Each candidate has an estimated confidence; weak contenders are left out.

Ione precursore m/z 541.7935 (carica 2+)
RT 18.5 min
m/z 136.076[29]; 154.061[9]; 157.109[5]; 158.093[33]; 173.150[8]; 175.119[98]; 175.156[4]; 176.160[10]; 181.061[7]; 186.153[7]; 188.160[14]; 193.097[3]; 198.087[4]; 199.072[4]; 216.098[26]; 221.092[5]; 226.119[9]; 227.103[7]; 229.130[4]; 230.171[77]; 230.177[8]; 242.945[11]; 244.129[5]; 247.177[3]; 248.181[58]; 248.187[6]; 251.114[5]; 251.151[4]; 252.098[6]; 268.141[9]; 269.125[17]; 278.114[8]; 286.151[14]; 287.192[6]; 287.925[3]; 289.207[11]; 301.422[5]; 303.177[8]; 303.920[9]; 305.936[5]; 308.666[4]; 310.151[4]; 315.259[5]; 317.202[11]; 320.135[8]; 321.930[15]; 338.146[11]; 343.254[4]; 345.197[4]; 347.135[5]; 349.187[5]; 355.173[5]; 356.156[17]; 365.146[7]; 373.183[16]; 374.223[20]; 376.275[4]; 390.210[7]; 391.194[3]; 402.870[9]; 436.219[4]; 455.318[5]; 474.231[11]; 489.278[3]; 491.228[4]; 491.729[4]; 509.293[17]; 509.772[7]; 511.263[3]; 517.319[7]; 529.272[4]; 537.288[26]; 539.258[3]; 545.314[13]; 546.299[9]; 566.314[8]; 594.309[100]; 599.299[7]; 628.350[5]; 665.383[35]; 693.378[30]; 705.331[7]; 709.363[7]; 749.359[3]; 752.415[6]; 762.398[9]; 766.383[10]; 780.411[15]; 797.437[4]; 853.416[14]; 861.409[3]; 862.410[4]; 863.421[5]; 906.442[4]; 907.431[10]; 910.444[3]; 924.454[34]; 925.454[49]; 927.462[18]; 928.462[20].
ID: [TMT6plex]-SGYGVSQR (99%)
Chemical formula: C43[13C]4H76N13[15N]O15 | Calculated mass: 1081.5719 Da | Protein match: Junctophilin-4 (Jph4, Q80WT0) | Measured neutral mass: 1081.572 Da
Assigned peaks: 136.076 imm Y, 157.109 y1-H2O, 158.093 y1-NH3, 175.119 y1, 226.119 int. GVS-H2O, 230.171 tag ion, 244.129 int. GVS, 278.114 int. GYG, 286.151 y2-NH3, 289.207 a1, 303.177 y2, 317.202 b1, 373.183 y3-NH3, 374.223 b2, 390.210 y3, 489.278 y4, 509.293 a3, 529.272 y5-NH3, 537.288 b3, 546.299 y5, 566.314 a4, 594.309 b4, 665.383 a5, 693.378 b5, 709.363 y6, 749.359 y7-NH3, 752.415 a6, 762.398 b6-H2O, 766.383 y7, 780.411 b6

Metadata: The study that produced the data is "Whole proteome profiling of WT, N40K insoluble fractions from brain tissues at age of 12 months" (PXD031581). In terms of species, the sample is from Mus musculus. Recorded for this sample: run type: fraction series; material: hippocampus; time: 12 months of age; extract: RIPA-insoluble fraction (8 M urea, 2% SDS); tmt mix: wild type and N40K transgenic; fraction: 34. Digestion protease: trypsin. Mass spectrometer: Q Exactive HF. Fragmentation method: HCD.